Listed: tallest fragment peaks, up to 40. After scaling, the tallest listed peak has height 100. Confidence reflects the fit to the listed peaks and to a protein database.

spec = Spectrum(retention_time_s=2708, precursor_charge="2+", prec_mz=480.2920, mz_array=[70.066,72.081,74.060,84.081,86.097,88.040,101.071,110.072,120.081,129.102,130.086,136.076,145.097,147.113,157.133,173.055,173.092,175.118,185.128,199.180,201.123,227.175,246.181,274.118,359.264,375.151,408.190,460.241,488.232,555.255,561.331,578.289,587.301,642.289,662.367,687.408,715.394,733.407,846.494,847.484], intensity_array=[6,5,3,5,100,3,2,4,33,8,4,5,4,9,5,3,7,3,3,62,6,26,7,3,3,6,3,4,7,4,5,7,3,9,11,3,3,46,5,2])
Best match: LLATSDIVK
Assignment confidence: almost certain
Lower-ranked matches: nothing close
Theoretical neutral mass: 958.5699 Da; Precursor mass error: -0.5 ppm; Share of listed intensity explained: 75%; Cleavages seen: 7 of 8; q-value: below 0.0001
Ion assignments:
72.081  V immonium
74.060  T immonium
84.081  K-NH3 immonium
86.097  L/I immonium
88.040  D immonium
129.102  y1-H2O
130.086  y1-NH3
145.097  int. AT-CO
147.113  y1
157.133  int. LA-CO
173.092  int. AT
185.128  int. LA
199.180  a2
227.175  b2
246.181  y2
359.264  y3
375.151  int. ATSD
561.331  y5
662.367  y6
715.394  y7-H2O
733.407  y7
846.494  y8

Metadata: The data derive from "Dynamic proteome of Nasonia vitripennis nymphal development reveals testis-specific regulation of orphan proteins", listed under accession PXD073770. The biological material was derived from Nasonia vitripennis. Proteolytic enzyme: trypsin. Acquired on Q Exactive HF.